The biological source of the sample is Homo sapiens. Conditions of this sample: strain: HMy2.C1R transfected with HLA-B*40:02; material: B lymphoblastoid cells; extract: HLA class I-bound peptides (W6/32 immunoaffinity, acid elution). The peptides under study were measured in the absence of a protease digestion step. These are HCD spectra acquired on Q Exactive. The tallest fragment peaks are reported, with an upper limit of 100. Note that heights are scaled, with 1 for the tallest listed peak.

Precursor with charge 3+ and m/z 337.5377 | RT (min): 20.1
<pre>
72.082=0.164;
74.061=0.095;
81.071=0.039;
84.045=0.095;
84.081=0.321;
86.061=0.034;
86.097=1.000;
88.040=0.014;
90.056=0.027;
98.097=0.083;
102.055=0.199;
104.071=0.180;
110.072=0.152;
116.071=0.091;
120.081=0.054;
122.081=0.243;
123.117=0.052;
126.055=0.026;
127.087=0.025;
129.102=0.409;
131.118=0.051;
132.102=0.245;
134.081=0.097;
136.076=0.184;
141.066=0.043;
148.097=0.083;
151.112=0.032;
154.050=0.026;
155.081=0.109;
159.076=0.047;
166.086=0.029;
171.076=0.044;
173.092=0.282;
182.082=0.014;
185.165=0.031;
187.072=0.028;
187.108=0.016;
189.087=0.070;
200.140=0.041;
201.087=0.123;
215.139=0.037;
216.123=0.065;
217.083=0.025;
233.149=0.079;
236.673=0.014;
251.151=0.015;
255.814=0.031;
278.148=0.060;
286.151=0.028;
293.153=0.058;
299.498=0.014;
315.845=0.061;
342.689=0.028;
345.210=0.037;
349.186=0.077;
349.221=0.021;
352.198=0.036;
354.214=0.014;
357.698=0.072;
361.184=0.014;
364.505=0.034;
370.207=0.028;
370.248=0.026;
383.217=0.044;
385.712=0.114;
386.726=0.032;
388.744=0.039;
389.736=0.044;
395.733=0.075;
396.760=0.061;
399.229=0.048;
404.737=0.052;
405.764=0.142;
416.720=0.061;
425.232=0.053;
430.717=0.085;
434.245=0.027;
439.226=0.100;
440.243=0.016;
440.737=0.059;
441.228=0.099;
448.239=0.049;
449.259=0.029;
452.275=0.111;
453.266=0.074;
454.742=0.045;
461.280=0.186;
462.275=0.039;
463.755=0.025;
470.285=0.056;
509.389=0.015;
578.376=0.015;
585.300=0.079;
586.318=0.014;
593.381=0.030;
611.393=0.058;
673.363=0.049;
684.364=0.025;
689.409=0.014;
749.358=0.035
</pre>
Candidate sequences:
* AEAKKIHTL	99%
Calculated monoisotopic mass: 1009.5920 Da; Matched intensity: 42%; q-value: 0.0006; Source protein: Zinc fingers and homeoboxes protein 3 (ZHX3, Q9H4I2); Species: Homo sapiens; Neutral mass: 1009.591 Da; Order not shown by the fragments: K5-I6
Marked peaks: imm L/I 86.097; imm K-NH3 84.081; a2 173.092; y1 132.102; imm E 102.055; y8-H2O^2+ 461.280; imm H 110.072; y7^2+ 405.764; b2 201.087; imm T 74.061; imm E-H2O 84.045; y2 233.149; y7-H2O^2+ 396.760; y5 611.393; y8^2+ 470.285; b7^2+ 389.736; y2-H2O 215.139; y3-H2O 352.198; y5-H2O 593.381; y3 370.207; y6^2+ 370.248